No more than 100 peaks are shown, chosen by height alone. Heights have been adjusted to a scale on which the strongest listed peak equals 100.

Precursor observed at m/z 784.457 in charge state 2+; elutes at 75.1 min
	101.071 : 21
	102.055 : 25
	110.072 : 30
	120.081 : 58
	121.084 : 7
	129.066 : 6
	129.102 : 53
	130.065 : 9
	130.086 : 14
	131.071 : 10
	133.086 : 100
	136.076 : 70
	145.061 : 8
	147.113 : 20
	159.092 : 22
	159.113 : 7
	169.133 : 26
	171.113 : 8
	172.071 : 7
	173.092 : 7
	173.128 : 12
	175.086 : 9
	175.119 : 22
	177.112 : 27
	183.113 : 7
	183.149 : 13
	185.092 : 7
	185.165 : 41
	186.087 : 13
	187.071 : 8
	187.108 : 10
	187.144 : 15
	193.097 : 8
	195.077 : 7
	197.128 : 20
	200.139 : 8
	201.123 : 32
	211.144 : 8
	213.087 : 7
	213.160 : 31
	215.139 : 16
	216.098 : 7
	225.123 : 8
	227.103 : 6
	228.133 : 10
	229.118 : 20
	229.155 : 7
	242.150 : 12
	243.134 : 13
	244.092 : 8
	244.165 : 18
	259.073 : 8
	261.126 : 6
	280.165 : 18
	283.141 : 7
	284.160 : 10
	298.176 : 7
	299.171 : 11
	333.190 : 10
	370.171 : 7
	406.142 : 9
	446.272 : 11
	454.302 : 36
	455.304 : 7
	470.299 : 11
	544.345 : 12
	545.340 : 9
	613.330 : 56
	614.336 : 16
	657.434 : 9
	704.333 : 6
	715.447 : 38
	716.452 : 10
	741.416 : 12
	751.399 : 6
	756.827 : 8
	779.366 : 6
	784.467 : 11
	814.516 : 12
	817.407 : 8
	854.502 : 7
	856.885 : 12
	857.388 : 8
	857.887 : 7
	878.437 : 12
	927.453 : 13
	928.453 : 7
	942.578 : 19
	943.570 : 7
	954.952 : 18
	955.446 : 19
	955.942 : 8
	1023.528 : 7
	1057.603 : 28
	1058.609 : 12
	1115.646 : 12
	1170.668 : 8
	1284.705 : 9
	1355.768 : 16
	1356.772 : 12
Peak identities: 175.12: y1, 333.19: y3, 446.27: y4, 545.34: y5, 715.45: y7, 814.52: y8, 942.58: y9, 1057.60: y10, 1170.67: y11, 1355.77: y13, 213.16: b2, 185.17: a2, 784.47: prec(2+), 101.07: immonium Q, 716.45: y7 13C, 1058.61: y10 13C, 1356.77: y13 13C
Top candidate: VIANLDQVGLVLTGR [good, 90%]
Calculated mass: 1566.9093 Da
Matched intensity: 20%
Cleavages seen: 10 of 14
Source protein: Intermembrane lipid transfer protein Vps13 (Vps13, A1Z713)
Protein's organism: Drosophila melanogaster
Order taken from the database: V1-I2, A3-N4, G9-L10, T13-G14

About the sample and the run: Derived from Drosophila melanogaster. The peptides result from digestion with trypsin. Instrument and fragmentation method: Q Exactive, HCD.